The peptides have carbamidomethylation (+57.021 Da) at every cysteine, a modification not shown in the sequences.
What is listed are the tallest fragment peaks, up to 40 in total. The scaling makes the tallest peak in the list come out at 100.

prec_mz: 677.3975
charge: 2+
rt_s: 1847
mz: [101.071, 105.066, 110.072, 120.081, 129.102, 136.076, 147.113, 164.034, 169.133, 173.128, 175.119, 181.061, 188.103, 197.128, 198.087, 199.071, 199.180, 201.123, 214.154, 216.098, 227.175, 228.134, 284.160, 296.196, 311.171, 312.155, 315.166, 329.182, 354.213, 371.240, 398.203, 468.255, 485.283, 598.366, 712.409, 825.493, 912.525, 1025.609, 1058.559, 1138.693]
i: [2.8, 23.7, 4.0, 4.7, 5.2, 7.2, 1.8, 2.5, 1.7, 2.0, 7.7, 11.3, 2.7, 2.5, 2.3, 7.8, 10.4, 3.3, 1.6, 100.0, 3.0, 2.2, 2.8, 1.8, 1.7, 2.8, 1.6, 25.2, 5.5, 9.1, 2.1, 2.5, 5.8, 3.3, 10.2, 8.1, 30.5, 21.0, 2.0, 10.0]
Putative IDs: {"SQIISLNLNPVR": "firm, 99%"}
PTMs: none
Molecular formula: C59H104N18O18
Monoisotopic mass: 1352.7776 Da
Precursor error: +2.1 ppm
Explained intensity: 80%
Neutral mass: 1352.780 Da
Stretches of unproven order: S1-Q2, P10-V11
Ions assigned: 175.119 y1 | 371.240 y3 | 485.283 y4 | 598.366 y5 | 712.409 y6 | 825.493 y7 | 912.525 y8 | 1025.609 y9 | 1138.693 y10 | 216.098 b2 | 329.182 b3 | 354.213 y3-NH3 | 468.255 y4-NH3 | 198.087 b2-H2O | 199.071 b2-NH3 | 311.171 b3-H2O | 312.155 b3-NH3 | 188.103 a2 | 169.133 int. PV-CO | 173.128 int. IS-CO | 197.128 int. PV | 199.180 int. II-CO | 201.123 int. IS | 227.175 int. II | 228.134 int. LN | 315.166 int. SLN | 101.071 immonium Q

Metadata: Peptides were produced with trypsin as the protease. Spectra were recorded on Q Exactive using HCD fragmentation.